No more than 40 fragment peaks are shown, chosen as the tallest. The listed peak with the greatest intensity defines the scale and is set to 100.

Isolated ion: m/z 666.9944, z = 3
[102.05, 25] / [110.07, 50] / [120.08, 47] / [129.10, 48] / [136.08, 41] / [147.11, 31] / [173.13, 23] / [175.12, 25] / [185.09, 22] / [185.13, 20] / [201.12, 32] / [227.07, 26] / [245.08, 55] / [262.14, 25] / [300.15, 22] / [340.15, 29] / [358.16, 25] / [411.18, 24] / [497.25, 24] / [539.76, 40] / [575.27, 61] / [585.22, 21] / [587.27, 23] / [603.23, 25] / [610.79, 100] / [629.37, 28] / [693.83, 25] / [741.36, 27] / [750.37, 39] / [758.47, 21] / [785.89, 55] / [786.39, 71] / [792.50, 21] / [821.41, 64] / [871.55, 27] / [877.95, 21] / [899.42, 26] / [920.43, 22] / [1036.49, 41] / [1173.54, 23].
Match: EDLAALNVHHDVFFSER
Confidence in the match: secure
Monoisotopic mass: 1997.9595 Da
Intensity explained: 56%
Measured neutral mass: 1997.961 Da
Fragment annotation:
102.05 a1
110.07 immonium H
120.08 immonium F
175.12 y1
185.13 int(LA)
227.07 b2-H2O
245.08 b2
300.15 int(DLA)
340.15 b3-H2O
358.16 b3
411.18 b4-H2O
587.27 y9++
693.83 y11++
741.36 y12-H2O++
750.37 y12++
785.89 y13++
786.39 y13++ isotope
821.41 y14++
877.95 y15++
899.42 y7
1036.49 y8
1173.54 y9

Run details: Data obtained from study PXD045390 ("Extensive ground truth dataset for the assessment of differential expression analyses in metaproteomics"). Proteolysis was carried out with trypsin. Fragmentation by HCD; spectra measured on Orbitrap Exploris 480.